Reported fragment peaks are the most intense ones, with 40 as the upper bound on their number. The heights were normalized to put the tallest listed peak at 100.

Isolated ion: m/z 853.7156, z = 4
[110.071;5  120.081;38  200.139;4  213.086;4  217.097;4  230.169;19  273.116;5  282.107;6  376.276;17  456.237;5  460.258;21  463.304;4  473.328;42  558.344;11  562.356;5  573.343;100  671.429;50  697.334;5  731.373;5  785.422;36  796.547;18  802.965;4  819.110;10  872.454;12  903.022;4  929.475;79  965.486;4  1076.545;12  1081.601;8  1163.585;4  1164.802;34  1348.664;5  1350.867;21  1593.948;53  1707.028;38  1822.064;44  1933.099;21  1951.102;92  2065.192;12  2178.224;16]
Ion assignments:
376.276  y1
473.328  y2
796.547  y5
1164.802  y8
1350.867  y10
1593.948  y12
1707.028  y13
1822.064  y14
1951.102  y15
2178.224  y17
460.258  b2
573.343  b3
785.422  b5
872.454  b6
929.475  b7
1076.545  b8
1163.585  b9
1348.664  b11
903.022  y14-NH3++
1933.099  y15-H2O
213.086  internal PD
273.116  internal SAN
120.081  immonium F
230.169  tag ion
Leading candidate: [+229.1629]-ETLPDSGFSANIEDINEADLVRPLLPK[+229.1629]
Confidence in the match: 0.99
Alternative assignments: none
Explained intensity: 84%
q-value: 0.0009
Species: Homo sapiens
Measured neutral mass: 3410.833 Da
Order not shown by the fragments: E1-T2, P4-D5, N16-E17, A18-D19, L20-R22, P23-L25

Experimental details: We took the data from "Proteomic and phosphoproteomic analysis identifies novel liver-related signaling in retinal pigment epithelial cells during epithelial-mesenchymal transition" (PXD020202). The sample material stems from Homo sapiens. Experimental condition: strain: hiPSC-derived retinal pigment epithelium (from IMR-90 fibroblast iPSCs); material: cells. The proteins had been digested by trypsin. Instrument used: Q Exactive. Note that fragments of known charge are reported as if singly charged.